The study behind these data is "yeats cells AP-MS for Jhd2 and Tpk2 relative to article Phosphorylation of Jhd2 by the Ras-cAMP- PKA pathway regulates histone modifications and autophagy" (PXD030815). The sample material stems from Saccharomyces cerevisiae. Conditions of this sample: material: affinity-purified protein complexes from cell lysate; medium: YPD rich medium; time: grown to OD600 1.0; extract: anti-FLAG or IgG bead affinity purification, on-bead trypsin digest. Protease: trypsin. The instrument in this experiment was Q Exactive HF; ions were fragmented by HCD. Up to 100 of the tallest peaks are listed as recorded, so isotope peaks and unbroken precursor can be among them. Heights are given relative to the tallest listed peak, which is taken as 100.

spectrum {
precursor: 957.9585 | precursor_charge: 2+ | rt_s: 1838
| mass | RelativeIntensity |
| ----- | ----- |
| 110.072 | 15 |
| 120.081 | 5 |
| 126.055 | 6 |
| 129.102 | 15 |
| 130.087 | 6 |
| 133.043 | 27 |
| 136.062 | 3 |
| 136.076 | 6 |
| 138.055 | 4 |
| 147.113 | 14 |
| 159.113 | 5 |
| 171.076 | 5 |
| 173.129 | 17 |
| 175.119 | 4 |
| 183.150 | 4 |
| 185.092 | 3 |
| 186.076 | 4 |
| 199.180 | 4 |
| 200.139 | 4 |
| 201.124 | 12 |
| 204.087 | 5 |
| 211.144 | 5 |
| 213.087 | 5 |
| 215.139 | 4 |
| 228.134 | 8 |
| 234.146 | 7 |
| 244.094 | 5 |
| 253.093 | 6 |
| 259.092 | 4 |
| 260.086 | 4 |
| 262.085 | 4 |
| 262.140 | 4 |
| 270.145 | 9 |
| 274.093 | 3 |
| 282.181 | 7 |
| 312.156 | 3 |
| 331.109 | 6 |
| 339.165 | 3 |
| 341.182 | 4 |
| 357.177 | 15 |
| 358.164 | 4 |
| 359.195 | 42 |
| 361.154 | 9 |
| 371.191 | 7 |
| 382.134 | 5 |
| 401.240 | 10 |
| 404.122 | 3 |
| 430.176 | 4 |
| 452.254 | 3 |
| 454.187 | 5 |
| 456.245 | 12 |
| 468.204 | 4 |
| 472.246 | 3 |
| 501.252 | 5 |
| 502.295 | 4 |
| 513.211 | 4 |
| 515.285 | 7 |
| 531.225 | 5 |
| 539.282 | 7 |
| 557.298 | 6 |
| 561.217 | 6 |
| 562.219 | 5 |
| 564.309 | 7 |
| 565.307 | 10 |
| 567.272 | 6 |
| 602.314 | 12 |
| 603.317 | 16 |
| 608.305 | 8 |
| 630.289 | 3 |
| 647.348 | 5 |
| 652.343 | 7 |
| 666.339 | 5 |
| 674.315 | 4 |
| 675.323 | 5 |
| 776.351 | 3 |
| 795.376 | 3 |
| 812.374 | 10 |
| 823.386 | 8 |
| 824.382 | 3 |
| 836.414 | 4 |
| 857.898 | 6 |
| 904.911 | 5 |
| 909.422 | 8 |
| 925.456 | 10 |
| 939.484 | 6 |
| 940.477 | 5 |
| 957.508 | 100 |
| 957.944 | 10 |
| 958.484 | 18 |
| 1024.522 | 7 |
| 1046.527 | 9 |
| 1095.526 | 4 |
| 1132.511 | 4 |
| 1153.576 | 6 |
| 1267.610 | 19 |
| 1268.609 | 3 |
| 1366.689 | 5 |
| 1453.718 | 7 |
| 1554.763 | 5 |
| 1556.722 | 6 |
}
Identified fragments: 110.072 = immonium H, 129.102 = y1-H2O, 130.087 = y1-NH3, 133.043 = immonium C(cam), 147.113 = y1, 173.129 = a2, 201.124 = b2, 262.140 = y2, 312.156 = internal-VPD, 341.182 = y3-H2O, 359.195 = y3, 361.154 = b3, 454.187 = internal-C[Carbamidomethyl]HGV, 456.245 = internal-NEVI, 468.204 = internal-IC[Carbamidomethyl]HG, 515.285 = y5, 531.225 = b5-H2O, 630.289 = b6-H2O, 652.343 = y6, 675.323 = y12-NH3^2+, 812.374 = y7, 857.898 = y15^2+, 925.456 = y8, 1024.522 = y9, 1153.576 = y10, 1267.610 = y11, 1268.609 = y11 isotope, 1366.689 = y12, 1453.718 = y13, 1554.763 = y14, 1556.722 = b14
ID: SLC[Carbamidomethyl]TSVNEVIC[Carbamidomethyl]HGVPDK
Confidence: very strong, 99%
PTMs: carbamidomethylation on C3 and carbamidomethylation on C11
Chemical formula: C79H131N23O28S2
Explained intensity: 38%
Bond coverage: 14 of 16
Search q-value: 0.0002
Precursor neutral mass: 1913.902 Da
Order not fixed by the main ion series: S1-L2, G13-V14